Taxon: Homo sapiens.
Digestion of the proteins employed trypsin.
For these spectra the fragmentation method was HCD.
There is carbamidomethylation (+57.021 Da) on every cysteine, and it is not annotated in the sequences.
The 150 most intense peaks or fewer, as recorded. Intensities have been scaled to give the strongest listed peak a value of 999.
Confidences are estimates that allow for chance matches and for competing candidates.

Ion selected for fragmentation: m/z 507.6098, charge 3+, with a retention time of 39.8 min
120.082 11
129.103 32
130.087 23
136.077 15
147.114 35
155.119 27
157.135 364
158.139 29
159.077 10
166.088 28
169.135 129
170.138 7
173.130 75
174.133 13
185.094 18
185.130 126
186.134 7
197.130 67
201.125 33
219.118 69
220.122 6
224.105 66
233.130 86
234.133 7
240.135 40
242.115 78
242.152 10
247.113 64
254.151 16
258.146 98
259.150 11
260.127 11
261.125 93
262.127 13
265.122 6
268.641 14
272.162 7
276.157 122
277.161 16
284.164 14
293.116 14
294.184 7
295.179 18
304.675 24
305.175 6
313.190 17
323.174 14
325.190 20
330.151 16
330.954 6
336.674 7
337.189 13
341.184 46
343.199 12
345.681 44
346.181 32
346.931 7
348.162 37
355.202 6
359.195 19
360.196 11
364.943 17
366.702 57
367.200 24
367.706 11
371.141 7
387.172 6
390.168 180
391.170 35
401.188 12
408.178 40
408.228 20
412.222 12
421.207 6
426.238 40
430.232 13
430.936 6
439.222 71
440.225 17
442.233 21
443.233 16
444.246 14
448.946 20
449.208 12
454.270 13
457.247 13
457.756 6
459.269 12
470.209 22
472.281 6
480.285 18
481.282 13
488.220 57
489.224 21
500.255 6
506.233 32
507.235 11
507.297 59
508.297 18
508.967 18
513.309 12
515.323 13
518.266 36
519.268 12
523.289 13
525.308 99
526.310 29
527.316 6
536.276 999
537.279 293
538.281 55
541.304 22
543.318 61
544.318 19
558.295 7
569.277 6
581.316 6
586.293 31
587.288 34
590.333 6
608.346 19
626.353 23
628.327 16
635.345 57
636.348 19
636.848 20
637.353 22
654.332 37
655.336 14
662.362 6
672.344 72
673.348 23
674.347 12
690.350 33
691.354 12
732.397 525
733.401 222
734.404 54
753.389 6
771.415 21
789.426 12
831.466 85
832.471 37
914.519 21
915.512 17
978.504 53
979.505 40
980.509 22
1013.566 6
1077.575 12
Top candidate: ALGTTVM(+15.99)VPVPYEK (99%)
Chemical formula: C69H113N15O21S
Bond coverage: 12 of 13
Peaks accounted for: [(129.10, "y1-H2O"), (130.09, "y1-NH3"), (136.08, "Y immonium"), (147.11, "y1"), (157.14, "a2"), (158.14, "a2 13C"), (159.08, "internal GT"), (169.14, "internal VP-CO"), (170.14, "internal VP-CO 13C"), (173.13, "internal TV-CO"), (174.13, "internal TV-CO 13C"), (185.13, "b2"), (186.13, "b2 13C"), (197.13, "internal VP"), (201.13, "internal TV"), (219.12, "internal VM(+15.99)-CO"), (220.12, "internal VM(+15.99)-CO 13C"), (233.13, "internal PY-CO"), (234.13, "internal PY-CO 13C"), (242.15, "b3"), (247.11, "internal VM(+15.99)"), (254.15, "internal LGT-H2O"), (258.15, "y2-H2O"), (259.15, "y2-H2O 13C"), (260.13, "y4-NH3²⁺"), (261.13, "internal PY"), (262.13, "internal PY 13C"), (265.12, "internal YE-CO"), (268.64, "y4²⁺"), (272.16, "internal LGT"), (276.16, "y2"), (277.16, "y2 13C"), (293.12, "internal YE"), (294.18, "internal PVP"), (325.19, "b4-H2O"), (330.15, "internal TVM(+15.99)-H2O"), (343.20, "b4"), (346.18, "internal VM(+15.99)V"), (348.16, "internal TVM(+15.99)"), (359.20, "internal GTTV"), (360.20, "internal VPY"), (366.70, "y6²⁺"), (367.20, "y6²⁺ 13C"), (390.17, "internal PYE"), (391.17, "internal PYE 13C"), (421.21, "y3-H2O"), (426.24, "b5-H2O"), (439.22, "y3"), (440.23, "y3 13C"), (443.23, "internal VM(+15.99)VP"), (444.25, "b5"), (449.21, "internal TTVM(+15.99)"), (457.25, "internal PVPY"), (515.32, "a6"), (518.27, "y4-H2O"), (519.27, "y4-H2O 13C"), (525.31, "b6-H2O"), (526.31, "b6-H2O 13C"), (527.32, "b6-H2O 13C2"), (536.28, "y4"), (537.28, "y4 13C"), (538.28, "y4 13C2"), (543.32, "b6"), (544.32, "b6 13C"), (586.29, "internal PVPYE"), (626.35, "b7-CH4SO"), (635.35, "y5"), (636.35, "y5 13C"), (662.36, "a7"), (672.34, "b7-H2O"), (673.35, "b7-H2O 13C"), (674.35, "b7-H2O 13C2"), (690.35, "b7"), (691.35, "b7 13C"), (732.40, "y6"), (733.40, "y6 13C"), (734.40, "y6 13C2"), (771.42, "b8-H2O"), (789.43, "b8"), (831.47, "y7"), (832.47, "y7 13C"), (978.50, "y8"), (979.51, "y8 13C"), (980.51, "y8 13C2"), (1077.58, "y9")]